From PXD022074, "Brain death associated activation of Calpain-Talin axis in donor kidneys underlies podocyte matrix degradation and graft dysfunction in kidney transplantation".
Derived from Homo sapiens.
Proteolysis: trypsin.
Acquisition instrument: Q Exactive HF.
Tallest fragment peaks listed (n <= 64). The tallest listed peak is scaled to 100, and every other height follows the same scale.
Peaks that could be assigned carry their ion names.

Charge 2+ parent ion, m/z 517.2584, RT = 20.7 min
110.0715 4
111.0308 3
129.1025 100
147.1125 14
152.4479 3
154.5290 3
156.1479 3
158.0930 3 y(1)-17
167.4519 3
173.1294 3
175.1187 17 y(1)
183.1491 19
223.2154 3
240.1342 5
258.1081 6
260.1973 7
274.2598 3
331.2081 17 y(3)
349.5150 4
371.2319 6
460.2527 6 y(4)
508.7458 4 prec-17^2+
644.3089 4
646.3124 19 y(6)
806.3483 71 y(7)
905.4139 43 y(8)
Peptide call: KVC(+57.02)GEEGVR, probability 99%
PTMs: carbamidomethylation on C3
Formula: C41H72N14O15S
Error: +0.0 ppm
Matched intensity: 48%
Protein: Epidermal growth factor receptor kinase substrate 8-like protein 2 (EPS8L2, Q9H6S3)
Residues: 668-676
Organism: Homo sapiens
Precursor neutral mass: 1032.502 Da